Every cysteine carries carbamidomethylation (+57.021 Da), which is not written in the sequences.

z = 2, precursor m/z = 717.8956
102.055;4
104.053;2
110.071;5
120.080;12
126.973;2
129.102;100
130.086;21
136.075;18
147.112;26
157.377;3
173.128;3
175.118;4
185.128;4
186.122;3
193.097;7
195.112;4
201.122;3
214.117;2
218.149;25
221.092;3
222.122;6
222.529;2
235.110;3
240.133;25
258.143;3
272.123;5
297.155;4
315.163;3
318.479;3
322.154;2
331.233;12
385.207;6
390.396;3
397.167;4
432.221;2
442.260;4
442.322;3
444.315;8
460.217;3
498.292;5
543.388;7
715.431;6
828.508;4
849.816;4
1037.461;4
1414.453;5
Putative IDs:
  EKGYELGDVLLAK	99%
Mods: none
Theoretical neutral mass: 1433.7766 Da
Precursor error: +0.0 ppm
Bonds covered: 9 of 12
Protein: S-adenosyl-l-methionine hydroxide adenosyltransferase C-terminal domain-containing protein (HMPREF9195_00383, A0AA87TH62)
Position in protein: 63-75
Precursor neutral mass: 1433.777 Da
Interpreted peaks: {"129.102": "y1-H2O", "147.112": "y1", "218.149": "y2", "240.133": "b2-H2O", "130.086": "y1-NH3", "136.075": "imm. Y", "331.233": "y3", "444.315": "y4", "193.097": "int(GY-CO)", "543.388": "y5", "385.207": "int(LGDV)", "715.431": "y7", "272.123": "int(GDV)", "297.155": "b3-H2O", "185.128": "int(LA)", "102.055": "a1", "828.508": "y8", "460.217": "b4-H2O", "201.122": "y2-NH3", "221.092": "int(GY)", "315.163": "b3", "186.122": "int(KG)", "258.143": "b2"}

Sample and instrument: The sample: material: cell pellet. The protease here was trypsin. MS/MS acquired on Q Exactive.